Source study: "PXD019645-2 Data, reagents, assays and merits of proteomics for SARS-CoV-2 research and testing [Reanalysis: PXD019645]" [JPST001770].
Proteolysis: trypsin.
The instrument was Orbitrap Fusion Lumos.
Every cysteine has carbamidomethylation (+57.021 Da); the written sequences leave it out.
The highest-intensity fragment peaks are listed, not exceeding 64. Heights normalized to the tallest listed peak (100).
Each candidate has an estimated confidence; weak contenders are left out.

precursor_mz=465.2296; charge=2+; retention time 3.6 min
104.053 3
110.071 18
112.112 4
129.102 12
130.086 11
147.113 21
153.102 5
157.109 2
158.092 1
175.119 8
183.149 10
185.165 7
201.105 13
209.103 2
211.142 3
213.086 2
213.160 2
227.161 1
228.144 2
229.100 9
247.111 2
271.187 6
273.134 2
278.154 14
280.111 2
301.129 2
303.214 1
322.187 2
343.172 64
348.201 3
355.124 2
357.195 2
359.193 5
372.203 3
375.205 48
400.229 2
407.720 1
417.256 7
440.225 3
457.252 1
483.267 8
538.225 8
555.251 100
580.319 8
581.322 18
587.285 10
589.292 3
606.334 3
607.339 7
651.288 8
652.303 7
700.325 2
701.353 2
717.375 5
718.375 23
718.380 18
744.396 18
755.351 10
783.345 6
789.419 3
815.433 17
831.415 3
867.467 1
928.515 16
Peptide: RADPDPMK
P(correct): 0.99
Close rivals: nothing close
Mods: none | Formula: C38H64N12O13S | Precursor mass error: +1.1 ppm | Share of listed intensity explained: 56% | Bonds covered: 6 of 7
Fragment matches: 555.251 -> b5, 343.172 -> b3, 375.205 -> y3, 147.113 -> y1, 278.154 -> y2, 201.105 -> PM-CO internal, 129.102 -> y1-H2O, 130.086 -> y1-NH3, 755.351 -> a7, 587.285 -> y5, 229.100 -> PM internal, 538.225 -> b5-NH3, 652.303 -> b6, 783.345 -> b7, 440.225 -> b4, 104.053 -> immonium M, 213.086 -> DP internal, 228.144 -> b2, 357.195 -> y3-H2O
Further peaks fit a co-eluting peptide: LPHYNKR/2 at m/z 464.26, with 175.119 -> y1, 211.142 -> b2, 303.214 -> y2, 348.201 -> b3, 417.256 -> y3, 580.319 -> y4, 717.375 -> y5